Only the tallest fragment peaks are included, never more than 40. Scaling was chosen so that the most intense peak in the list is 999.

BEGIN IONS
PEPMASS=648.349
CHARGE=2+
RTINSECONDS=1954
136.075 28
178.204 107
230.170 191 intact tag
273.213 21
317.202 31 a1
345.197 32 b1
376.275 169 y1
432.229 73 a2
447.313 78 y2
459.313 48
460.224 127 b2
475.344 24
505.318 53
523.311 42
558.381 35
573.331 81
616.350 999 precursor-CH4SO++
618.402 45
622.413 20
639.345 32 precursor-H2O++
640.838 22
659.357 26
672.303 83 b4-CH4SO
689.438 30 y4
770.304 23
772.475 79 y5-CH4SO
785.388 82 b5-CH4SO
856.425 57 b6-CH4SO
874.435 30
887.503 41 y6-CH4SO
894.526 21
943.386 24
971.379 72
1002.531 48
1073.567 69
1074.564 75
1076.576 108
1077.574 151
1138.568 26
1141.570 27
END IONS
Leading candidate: [TMT6plex]-DDM[Oxidation]EIAK[TMT6plex]
Confidence: confident
Modifications: a TMT 6/10/11-plex tag on the N-terminus, oxidation on M3 and a TMT 6/10/11-plex tag on K7
Intensity explained: 63%
Bond coverage: 5 of 6
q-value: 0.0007
Protein's organism: Mus musculus
Stretches of unproven order: E4-I5

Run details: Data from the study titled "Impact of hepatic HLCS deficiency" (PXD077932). The sample derives from Mus musculus. Recorded for this sample: run type: fraction series; material: liver; genotype: Hlcs floxed; time: 24 h fasted; tmt mix: eGFP-injected control and iCre-injected Hlcs liver knockout; fraction: 9. The proteins were cleaved with trypsin. Fragmentation by HCD; spectra measured on Orbitrap Fusion Lumos.